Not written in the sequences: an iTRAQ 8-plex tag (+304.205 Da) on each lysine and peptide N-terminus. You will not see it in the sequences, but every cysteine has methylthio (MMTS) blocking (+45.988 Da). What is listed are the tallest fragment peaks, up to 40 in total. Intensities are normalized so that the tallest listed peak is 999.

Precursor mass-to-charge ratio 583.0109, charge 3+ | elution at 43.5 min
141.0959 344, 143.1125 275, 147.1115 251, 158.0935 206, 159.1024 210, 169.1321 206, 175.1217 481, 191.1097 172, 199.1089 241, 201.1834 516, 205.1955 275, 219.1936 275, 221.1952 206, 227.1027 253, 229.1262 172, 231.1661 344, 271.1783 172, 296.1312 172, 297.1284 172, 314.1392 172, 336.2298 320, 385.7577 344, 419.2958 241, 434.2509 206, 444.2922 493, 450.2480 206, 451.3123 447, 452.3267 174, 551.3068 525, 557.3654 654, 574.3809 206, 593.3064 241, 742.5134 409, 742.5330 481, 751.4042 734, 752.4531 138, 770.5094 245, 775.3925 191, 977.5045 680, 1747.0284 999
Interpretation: RLPVPESITGFAR
Certainty: strong
Modifications: only the fixed ones
Molecular formula: C72[13C]7H131N22[15N]O21
Protein's organism: Homo sapiens
Order taken from the database: R1-P3, P5-E6, S7-T9, G10-A12
Labelled peaks: y1-NH3 = 158.0935, y1 = 175.1217, y2-NH3 = 229.1262, b3²⁺ = 336.2298, b4²⁺ = 385.7577, y4 = 450.2480, b2-NH3 = 557.3654, y7 = 751.4042, b4 = 770.5094, y9 = 977.5045

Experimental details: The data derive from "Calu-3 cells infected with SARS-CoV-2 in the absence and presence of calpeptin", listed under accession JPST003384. Origin (species): Homo sapiens. The sample: strain: Calu-3; material: cells. Digested with trypsin. Data acquired on TripleTOF 5600.